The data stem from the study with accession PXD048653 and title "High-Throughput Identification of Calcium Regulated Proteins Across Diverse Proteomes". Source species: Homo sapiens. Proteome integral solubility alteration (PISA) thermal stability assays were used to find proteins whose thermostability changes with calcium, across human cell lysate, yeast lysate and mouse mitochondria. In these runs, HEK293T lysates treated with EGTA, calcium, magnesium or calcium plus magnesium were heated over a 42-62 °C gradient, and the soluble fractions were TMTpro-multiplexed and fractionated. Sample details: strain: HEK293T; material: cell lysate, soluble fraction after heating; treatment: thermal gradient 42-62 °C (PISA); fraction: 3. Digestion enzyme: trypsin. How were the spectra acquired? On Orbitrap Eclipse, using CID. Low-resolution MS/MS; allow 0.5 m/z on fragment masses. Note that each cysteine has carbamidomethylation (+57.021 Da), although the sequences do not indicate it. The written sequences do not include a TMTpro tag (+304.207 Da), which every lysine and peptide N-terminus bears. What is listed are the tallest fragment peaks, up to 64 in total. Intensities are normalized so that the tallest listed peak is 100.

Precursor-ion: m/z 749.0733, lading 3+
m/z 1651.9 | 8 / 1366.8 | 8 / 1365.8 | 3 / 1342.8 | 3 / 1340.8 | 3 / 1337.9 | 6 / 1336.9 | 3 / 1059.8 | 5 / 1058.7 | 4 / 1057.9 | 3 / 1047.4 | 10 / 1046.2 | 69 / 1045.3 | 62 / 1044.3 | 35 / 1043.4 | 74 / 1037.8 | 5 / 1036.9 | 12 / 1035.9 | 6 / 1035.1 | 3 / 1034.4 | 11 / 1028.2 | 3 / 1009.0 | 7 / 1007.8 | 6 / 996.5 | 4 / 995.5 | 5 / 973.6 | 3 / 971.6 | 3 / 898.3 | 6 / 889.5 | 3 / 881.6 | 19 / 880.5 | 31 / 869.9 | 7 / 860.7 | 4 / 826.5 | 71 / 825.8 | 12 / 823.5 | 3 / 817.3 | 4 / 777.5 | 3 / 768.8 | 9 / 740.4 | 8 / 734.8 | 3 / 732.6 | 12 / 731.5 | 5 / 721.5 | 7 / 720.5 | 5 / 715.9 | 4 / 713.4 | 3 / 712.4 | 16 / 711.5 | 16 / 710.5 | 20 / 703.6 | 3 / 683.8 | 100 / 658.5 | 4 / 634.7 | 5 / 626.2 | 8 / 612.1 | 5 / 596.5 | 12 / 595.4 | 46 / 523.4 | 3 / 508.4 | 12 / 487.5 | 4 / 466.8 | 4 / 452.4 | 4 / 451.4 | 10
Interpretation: NRPTSISW[+3.9949]DGLDSGK
Assignment confidence: 0.75
Next best: something else [0.25]
Precursor neutral mass: 2244.198 Da
What each peak is:
* 451.4 = y1
* 508.4 = y2
* 595.4 = y3
* 710.5 = y4
* 823.5 = y5
* 880.5 = y6
* 995.5 = y7
* 973.6 = b6
* 626.2 = b8++
* 1365.8 = b9
* 683.8 = b9++
* 768.8 = b11++
* 825.8 = b12++
* 452.4 = y1 isotope
* 596.5 = y3 isotope
* 881.6 = y6 isotope